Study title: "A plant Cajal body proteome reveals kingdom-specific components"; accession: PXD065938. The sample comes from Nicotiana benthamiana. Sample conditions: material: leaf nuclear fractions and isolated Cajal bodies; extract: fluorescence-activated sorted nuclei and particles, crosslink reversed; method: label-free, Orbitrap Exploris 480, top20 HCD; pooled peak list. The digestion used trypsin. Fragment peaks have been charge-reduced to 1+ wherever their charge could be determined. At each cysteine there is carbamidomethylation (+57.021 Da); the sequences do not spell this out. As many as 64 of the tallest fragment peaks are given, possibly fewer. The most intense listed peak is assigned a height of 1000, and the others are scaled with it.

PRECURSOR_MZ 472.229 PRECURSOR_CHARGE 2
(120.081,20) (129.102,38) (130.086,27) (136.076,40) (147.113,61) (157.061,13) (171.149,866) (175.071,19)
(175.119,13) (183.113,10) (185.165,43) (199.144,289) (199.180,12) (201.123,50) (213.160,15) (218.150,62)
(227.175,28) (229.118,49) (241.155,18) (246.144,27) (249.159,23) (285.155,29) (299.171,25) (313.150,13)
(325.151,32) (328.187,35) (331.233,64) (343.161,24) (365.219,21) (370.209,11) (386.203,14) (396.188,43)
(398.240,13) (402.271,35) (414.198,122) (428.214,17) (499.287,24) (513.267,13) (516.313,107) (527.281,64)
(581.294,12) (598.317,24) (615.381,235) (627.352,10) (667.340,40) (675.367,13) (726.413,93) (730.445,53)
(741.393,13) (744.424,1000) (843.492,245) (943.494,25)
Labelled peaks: 147.113: y1 +K, 365.219: y3 +AF, 627.352: y5 +YV, 741.393: y6 +N, 129.102: y1-H2O, 130.086: y1-NH3, 175.071: a2, 120.081: immonium F, 136.076: immonium Y
What it could be:
1. SDNYVAFK | probable, 85%
Formula: C43H62N10O14; Bonds covered: 4 of 7; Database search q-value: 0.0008; Measured neutral mass: 942.443 Da; Order not shown by the fragments: S1-D2, Y4-V5, A6-F7